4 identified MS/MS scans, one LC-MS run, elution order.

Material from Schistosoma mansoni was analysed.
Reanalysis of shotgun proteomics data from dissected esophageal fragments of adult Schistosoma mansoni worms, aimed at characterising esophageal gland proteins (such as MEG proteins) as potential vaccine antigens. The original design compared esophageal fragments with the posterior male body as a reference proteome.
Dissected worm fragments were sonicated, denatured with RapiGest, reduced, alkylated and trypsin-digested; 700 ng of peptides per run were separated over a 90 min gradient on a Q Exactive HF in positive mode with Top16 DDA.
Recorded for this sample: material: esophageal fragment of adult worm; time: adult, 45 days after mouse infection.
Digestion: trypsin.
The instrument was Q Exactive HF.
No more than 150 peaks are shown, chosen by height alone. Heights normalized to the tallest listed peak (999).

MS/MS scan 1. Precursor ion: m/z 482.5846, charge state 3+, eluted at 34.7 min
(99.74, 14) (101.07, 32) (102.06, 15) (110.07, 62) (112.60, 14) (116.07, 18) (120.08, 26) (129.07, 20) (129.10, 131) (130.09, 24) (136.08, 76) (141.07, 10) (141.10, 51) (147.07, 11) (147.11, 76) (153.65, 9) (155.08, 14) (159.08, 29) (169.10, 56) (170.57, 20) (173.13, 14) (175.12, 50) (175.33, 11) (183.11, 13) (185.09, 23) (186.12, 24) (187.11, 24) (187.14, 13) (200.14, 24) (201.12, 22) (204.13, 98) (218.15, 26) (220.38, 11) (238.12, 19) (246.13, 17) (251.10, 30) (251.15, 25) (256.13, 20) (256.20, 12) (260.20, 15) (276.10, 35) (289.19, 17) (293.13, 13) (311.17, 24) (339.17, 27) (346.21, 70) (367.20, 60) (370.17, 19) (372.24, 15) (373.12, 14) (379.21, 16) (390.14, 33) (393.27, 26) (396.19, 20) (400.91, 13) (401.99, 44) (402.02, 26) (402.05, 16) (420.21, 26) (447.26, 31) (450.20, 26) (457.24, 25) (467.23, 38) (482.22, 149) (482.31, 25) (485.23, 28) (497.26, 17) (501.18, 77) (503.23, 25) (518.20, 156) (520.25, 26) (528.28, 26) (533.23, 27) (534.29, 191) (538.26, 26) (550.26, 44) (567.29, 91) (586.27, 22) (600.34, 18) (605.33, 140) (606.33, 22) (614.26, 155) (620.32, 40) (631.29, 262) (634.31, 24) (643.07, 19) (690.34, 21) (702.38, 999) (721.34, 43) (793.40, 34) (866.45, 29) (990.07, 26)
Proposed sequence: GAM[Oxidation]QNIIPASTGAAK
Assignment confidence: 0.99
Mods: oxidation on M3 | Calculated monoisotopic mass: 1444.7344 Da | Share of listed intensity explained: 62%
Matched peaks: 101.07 = a2, 129.07 = b2, 129.10 = y1-H2O, 130.09 = y1-NH3, 141.07 = internal-AS-H2O, 141.10 = internal-PA-CO, 147.11 = y1, 159.08 = internal-AS, 169.10 = internal-PA, 200.14 = y2-H2O, 201.12 = y2-NH3, 218.15 = y2, 238.12 = internal-PAS-H2O, 256.13 = internal-PAS, 276.10 = b3, 289.19 = y3, 346.21 = y4, 390.14 = internal-M[Oxidation]QN, 447.26 = y5, 485.23 = internal-PASTGA, 501.18 = b5-NH3, 503.23 = internal-M[Oxidation]QNI, 518.20 = b5, 534.29 = y6, 567.29 = b6-CH4SO, 605.33 = y7, 606.33 = y7 iso1, 614.26 = b6-NH3, 631.29 = b6, 702.38 = y8

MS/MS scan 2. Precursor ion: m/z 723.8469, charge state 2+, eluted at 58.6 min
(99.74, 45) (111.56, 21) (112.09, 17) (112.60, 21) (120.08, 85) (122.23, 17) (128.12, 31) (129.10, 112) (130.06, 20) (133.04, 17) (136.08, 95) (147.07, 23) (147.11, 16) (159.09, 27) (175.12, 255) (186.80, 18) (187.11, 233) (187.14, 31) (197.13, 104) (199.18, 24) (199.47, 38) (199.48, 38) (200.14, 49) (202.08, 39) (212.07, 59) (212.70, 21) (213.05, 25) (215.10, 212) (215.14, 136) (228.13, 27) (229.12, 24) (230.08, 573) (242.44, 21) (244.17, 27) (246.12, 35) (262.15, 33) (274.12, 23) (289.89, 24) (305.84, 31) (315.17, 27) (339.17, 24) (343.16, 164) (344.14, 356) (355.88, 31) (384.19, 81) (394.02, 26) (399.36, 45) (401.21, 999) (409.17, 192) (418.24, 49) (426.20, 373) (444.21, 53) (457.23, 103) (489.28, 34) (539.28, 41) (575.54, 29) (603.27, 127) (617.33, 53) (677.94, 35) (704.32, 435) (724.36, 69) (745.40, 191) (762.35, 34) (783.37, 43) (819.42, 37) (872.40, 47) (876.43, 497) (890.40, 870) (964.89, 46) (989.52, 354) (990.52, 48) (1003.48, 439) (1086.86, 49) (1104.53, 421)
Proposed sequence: DNLTLWTSDPER
Assignment confidence: 0.99
Mods: none | Calculated monoisotopic mass: 1445.6787 Da | Share of listed intensity explained: 59% | Protein's organism: Schistosoma mansoni
Matched peaks: 112.09 = immonium R-NH3, 159.09 = immonium W, 175.12 = y1, 187.14 = internal-LT-CO, 197.13 = internal-LT-H2O, 200.14 = internal-NL-CO, 202.08 = a2, 212.07 = b2-H2O, 213.05 = b2-NH3, 215.14 = internal-LT, 228.13 = internal-NL, 230.08 = b2, 315.17 = a3, 343.16 = b3, 384.19 = y3-NH3, 401.21 = y3, 426.20 = b4-H2O, 444.21 = b4, 539.28 = b5-H2O, 603.27 = y5, 704.32 = y6, 890.40 = y7, 1003.48 = y8, 1104.53 = y9
Probably mixed in: DVELIMQQAGVSR (2+), giving 215.10 = b2, 262.15 = y2, 344.14 = b3, 418.24 = y4, 457.23 = b4, 489.28 = y5, 617.33 = y6, 745.40 = y7, 876.43 = y8, 989.52 = y9

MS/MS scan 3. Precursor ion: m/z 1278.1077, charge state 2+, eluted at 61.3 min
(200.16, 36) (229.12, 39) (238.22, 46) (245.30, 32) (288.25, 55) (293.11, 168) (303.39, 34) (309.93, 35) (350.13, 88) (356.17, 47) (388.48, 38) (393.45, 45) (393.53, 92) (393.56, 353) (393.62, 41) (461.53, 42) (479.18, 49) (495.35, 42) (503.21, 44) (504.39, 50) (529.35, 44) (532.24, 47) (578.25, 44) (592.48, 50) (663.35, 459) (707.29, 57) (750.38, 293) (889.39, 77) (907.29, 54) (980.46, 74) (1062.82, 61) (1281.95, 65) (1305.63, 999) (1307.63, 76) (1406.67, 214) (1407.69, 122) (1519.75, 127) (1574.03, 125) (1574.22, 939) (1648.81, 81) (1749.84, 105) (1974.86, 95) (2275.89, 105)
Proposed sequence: EVYEGEVTELTPVETESPTGGFGK
Assignment confidence: 0.90
Mods: none | Calculated monoisotopic mass: 2554.1963 Da | Share of listed intensity explained: 51% | Protein's organism: Schistosoma mansoni
Matched peaks: 229.12 = b2, 293.11 = internal-YE, 350.13 = internal-YEG, 479.18 = internal-YEGE, 503.21 = b4-H2O, 578.25 = b5, 663.35 = y7, 707.29 = b6, 750.38 = y8, 889.39 = b8-H2O, 980.46 = y10, 1305.63 = y13, 1406.67 = y14, 1519.75 = y15, 1648.81 = y16, 1749.84 = y17

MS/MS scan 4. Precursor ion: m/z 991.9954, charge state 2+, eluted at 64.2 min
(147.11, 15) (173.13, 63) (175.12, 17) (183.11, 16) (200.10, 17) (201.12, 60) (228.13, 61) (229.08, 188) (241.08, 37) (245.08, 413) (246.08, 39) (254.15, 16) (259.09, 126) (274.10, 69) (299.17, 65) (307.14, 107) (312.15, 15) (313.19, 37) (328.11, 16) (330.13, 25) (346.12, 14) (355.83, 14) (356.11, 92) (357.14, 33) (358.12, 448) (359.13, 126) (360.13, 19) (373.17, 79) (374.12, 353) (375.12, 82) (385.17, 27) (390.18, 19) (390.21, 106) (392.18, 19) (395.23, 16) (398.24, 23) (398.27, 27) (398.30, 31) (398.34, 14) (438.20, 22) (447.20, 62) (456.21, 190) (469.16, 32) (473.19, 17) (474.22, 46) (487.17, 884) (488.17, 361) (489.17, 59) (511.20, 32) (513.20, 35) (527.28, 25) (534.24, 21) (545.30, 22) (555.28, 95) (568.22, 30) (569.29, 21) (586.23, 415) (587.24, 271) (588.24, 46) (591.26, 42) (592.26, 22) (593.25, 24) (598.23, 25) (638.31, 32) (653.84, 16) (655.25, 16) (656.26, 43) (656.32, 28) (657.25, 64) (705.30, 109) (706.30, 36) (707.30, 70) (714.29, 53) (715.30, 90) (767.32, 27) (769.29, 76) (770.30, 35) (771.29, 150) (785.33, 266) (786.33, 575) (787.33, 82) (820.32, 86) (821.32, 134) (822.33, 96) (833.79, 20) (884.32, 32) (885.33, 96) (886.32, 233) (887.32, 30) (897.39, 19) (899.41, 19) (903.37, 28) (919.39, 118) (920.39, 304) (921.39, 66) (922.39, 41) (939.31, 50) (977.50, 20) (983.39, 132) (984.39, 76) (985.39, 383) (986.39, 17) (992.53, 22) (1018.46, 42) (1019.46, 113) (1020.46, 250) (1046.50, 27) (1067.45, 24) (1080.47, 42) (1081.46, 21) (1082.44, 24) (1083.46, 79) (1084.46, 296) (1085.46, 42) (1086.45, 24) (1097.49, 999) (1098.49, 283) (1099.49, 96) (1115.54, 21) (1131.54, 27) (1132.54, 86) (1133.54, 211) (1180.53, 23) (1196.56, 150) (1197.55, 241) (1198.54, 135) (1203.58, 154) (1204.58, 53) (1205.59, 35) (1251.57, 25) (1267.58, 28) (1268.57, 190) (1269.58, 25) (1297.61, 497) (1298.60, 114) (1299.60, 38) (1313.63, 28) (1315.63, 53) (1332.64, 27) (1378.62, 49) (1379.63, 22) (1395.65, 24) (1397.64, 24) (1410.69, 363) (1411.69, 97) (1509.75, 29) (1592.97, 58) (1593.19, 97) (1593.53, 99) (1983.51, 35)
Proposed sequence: TVSDAVITVPAYFNDSQR
Assignment confidence: 0.90
Mods: none | Calculated monoisotopic mass: 1981.9745 Da | Share of listed intensity explained: 22%
Matched peaks: 173.13 = a2, 175.12 = y1, 183.11 = b2-H2O, 201.12 = b2, 274.10 = internal-SDA, 373.17 = internal-VSDA, 385.17 = b4-H2O, 390.21 = y3, 456.21 = b5-H2O, 474.22 = b5, 555.28 = b6-H2O, 1080.47 = y9-NH3, 1097.49 = y9, 1098.49 = y9 iso1, 1196.56 = y10, 1297.61 = y11, 1410.69 = y12, 1411.69 = y12 iso1, 1509.75 = y13